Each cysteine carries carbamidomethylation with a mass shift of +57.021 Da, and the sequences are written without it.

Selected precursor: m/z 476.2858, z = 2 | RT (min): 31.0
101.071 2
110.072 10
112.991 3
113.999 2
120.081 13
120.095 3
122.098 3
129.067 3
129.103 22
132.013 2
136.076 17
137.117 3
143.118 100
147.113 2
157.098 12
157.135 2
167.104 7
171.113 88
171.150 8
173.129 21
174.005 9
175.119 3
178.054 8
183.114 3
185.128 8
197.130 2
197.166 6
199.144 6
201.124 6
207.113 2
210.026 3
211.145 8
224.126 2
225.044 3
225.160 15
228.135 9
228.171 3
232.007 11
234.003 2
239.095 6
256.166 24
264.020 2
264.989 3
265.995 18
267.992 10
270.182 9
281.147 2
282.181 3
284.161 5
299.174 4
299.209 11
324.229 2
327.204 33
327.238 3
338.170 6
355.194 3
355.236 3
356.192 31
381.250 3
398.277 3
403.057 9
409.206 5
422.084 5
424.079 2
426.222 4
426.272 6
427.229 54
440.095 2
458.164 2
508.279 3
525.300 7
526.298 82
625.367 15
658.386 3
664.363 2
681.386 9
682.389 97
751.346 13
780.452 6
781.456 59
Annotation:
| m/z | ion |
|---|---|
| 185.13 | y_1+ |
| 299.17 | y_3+ |
| 356.19 | y_4+ |
| 427.23 | y_5+ |
| 526.30 | y_6+ |
| 625.37 | y_7+ |
| 682.39 | y_8+ |
| 781.46 | y_9+ |
| 171.11 | b_2+ |
| 270.18 | b_3+ |
| 327.20 | b_4+ |
| 426.27 | b_5+ |
| 143.12 | a_2+ |
| 299.21 | a_4+ |
| 398.28 | a_5+ |
| 101.07 | int. AG-CO |
| 129.07 | int. AG |
| 129.10 | int. VG-CO |
| 157.10 | int. VG |
| 171.15 | int. VV-CO |
| 199.14 | int. VV |
| 228.14 | int. VAG |
| 256.17 | int. VVG |
| 355.24 | int. VVGV |
Hits:
1. AVVGVVAGGGR[Label:13C(6)15N(4)] (99%)
Chemical formula: C34[13C]6H72N10[15N]4O12
Calculated monoisotopic mass: 950.5537 Da
Mass error: +3.5 ppm
Bonds covered: 8 of 10
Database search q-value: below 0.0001
Protein match: Large ribosomal subunit protein uL2 (RPL8, P62917)
Protein positions: 164-174
Neutral mass: 950.557 Da

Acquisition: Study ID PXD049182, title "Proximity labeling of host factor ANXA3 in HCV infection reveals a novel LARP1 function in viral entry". Conditions of this sample: organism: Homo sapiens; hepatitis C virus; strain: Huh7.5; material: cell lysate streptavidin pull-down; extract: biotinylated proteins, streptavidin enrichment, in-gel trypsin digest. The protease here was trypsin. Mass spectrometer: Q Exactive. Fragmentation method: HCD.